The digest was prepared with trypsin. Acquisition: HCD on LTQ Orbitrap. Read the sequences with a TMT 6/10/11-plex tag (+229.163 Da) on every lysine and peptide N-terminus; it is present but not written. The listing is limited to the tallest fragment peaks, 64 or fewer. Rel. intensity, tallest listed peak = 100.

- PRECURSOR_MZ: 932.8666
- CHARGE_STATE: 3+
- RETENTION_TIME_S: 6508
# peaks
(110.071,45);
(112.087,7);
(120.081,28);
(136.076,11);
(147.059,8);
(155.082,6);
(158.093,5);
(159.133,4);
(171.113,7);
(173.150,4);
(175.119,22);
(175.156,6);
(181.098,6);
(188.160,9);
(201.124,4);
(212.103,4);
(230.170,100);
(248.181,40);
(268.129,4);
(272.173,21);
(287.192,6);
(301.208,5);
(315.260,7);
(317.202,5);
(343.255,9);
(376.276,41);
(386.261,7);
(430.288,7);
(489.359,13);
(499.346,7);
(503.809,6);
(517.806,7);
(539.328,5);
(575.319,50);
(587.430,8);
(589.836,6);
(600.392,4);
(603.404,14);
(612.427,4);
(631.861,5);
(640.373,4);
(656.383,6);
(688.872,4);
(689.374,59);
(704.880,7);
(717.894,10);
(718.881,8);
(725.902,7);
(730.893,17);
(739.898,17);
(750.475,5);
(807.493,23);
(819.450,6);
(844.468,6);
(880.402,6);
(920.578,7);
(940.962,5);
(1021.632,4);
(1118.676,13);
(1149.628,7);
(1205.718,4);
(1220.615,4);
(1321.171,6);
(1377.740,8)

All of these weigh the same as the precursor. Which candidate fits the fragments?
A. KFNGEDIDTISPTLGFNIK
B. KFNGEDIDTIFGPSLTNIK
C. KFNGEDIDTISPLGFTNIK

Option: A; peptide: KFNGEDIDTISPTLGFNIK. Matched b and y ions stand at 17 for A, 12 for B and 14 for C.

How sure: 0.99
Peak labels:
- 120.081: F immonium
- 171.113: internal LG
- 201.124: internal IS
- 230.170: cleaved tag
- 376.276: y1
- 489.359: y2
- 517.806: b5++
- 575.319: b6++
- 587.430: b1
- 603.404: y3
- 631.861: b7++
- 689.374: b8++
- 730.893: b9-H2O++
- 739.898: b9++
- 750.475: y4
- 807.493: y5
- 920.578: y6
- 1021.632: y7
- 1118.676: y8
- 1149.628: b6
- 1205.718: y9
- 1377.740: b8